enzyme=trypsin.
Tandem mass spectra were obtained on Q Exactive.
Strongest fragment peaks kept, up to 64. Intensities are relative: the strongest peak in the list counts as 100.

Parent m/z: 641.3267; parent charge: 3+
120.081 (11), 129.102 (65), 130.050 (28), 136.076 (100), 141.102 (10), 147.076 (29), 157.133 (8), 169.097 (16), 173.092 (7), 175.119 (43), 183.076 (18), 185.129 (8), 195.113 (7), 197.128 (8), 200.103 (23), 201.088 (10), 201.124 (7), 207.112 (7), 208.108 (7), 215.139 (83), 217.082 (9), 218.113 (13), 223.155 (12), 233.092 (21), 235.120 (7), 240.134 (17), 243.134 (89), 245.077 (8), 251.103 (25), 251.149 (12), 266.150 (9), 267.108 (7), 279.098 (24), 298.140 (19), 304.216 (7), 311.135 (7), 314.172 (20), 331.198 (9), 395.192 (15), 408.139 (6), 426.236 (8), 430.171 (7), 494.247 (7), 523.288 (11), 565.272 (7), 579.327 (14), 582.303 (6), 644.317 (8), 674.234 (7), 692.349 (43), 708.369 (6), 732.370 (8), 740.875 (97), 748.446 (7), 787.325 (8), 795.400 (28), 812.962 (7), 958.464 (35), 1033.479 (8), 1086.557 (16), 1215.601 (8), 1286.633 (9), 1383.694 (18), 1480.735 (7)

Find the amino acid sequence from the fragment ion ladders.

Given a precursor m/z of 641.3267 and a charge of 3+, the neutral mass equals 1920.958 Da.

The y series is read from the C-terminus and starts from water plus a proton (19.018):
y1 175.119: +156.101 = R
y? 579.327: +404.208 = a gap, left open
y? 708.369: +129.042 = E
y? 795.400: +87.031 = S
y? 958.464: +163.064 = Y
y? 1086.557: +128.093 = K
y? 1215.601: +129.044 = E
y? 1286.633: +71.032 = A
y? 1383.694: +97.061 = P
y? 1480.735: +97.041 = P
Spacing between the final y ion and MH+: 441.23 = a gap, left open

From the N-terminus, the b series, with one proton (1.007) as its origin:
b2 243.134: +242.127 = possibly E + L/I, or K + N
b3 314.172: +71.038 = A

From b 314.172, y 1480.735 and the neutral mass: 128.07 = Q

Reading, N- to C-terminus: (242.127 Da)AQPPAEKYSE(404.208 Da)R (unresolved stretches are given as masses).

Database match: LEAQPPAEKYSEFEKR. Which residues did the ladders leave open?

242.127 Da is LE, whose residues add up to 242.127.
404.208 Da is FEK, whose residues add up to 404.206.
Whole peptide: calculated 1920.958 Da, measured 1920.958.

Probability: 0.99
Fragment assignments:
Imm-F	120.08
Imm-Y	136.08
internal-PA-CO	141.10
internal-PA	169.10
internal-EA-CO	173.09
y1	175.12
internal-EA-H2O	183.08
internal-PP	195.11
internal-AQ	200.10
internal-EA	201.09
a2	215.14
internal-SE	217.08
internal-YS-H2O	233.09
b2	243.13
internal-YS	251.10
internal-PPA	266.15
internal-PAE	298.14
b3	314.17
internal-PPAE	395.19
internal-PAEK	426.24
internal-PPAEK	523.29
y4	579.33
y11²⁺	692.35
y5	708.37
y12²⁺	740.88
y6	795.40
y7	958.46
y8	1086.56
y9	1215.60
y10	1286.63
y11	1383.69
y12	1480.74